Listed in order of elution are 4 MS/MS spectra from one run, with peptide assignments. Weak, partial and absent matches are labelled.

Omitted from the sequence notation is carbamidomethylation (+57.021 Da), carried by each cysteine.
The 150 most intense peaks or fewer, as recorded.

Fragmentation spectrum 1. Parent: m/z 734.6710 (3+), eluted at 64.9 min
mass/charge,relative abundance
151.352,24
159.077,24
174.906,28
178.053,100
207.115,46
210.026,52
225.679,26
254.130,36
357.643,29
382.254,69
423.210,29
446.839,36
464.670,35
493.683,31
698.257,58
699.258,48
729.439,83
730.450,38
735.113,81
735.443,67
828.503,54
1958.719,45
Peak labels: 382.254 = y3 +NIK[+8.0142]; 729.439 = y6 +SFI; 828.503 = y7 +V; 698.257 = b6; 464.670 = b8-H2O++; 699.258 = b6 isotope
Sequence: CEHDGVM[+15.9949]TGANGEVSFINIK[+8.0142]
Posterior probability: 60%

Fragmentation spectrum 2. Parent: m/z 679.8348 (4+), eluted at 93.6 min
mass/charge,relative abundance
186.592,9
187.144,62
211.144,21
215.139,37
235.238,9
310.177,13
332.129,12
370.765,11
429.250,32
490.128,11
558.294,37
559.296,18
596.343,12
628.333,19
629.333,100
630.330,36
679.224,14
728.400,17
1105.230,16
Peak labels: 429.250 = y3 +MLR[+10.0083]; 558.294 = y4 +E; 629.333 = y5 +A; 728.400 = y6 +V; 215.139 = b2 +TL; 187.144 = a2; 211.144 = int(PI); 332.129 = int(AEM); 559.296 = y4 isotope
Sequence: TLTPIIQEYFEHGDTNEVAEMLR[+10.0083]
Posterior probability: 60%

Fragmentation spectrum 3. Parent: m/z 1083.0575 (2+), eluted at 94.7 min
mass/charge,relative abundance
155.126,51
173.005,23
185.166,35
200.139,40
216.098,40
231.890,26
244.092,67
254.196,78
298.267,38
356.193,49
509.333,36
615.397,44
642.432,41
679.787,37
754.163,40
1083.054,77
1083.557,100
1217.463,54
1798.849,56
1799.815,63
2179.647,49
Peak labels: 155.126 = y1 +K[+8.0142]; 254.196 = y2 +V; 356.193 = b3 +NLQ; 1798.849 = b15; 200.139 = a2; 1083.054 = prec++; 1083.557 = prec++ isotope
Sequence: NLQLLMDR[+10.0083]VDEMSQDIVK[+8.0142]
Posterior probability: 60%

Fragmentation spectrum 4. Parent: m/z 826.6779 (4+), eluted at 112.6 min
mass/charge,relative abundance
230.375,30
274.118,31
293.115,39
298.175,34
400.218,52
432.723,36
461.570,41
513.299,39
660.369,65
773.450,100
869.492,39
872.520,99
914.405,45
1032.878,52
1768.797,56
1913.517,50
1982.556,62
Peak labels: 400.218 = y3 +NTR[+10.0083]; 513.299 = y4 +I; 660.369 = y5 +F; 773.450 = y6 +I; 872.520 = y7 +V
Sequence: EEWK[+8.0142]LDTLCDLYETLTITQAVIFINTR[+10.0083]
Posterior probability: 30%
Lower-ranked matches: EEWK[+8.0142]LDTLCDLYETLTITQAVIFLNTR[+10.0083] - 30%

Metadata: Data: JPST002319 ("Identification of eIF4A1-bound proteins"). Species: Homo sapiens. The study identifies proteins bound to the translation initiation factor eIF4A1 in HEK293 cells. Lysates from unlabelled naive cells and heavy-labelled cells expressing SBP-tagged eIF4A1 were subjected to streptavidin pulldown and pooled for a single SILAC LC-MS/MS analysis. Conditions of this sample: strain: HEK293; material: cells; extract: streptavidin pulldown; silac mix: light naive cells vs heavy SBP-tagged eIF4A1-expressing cells. The sample was digested using trypsin. What were the spectra measured on? Q Exactive.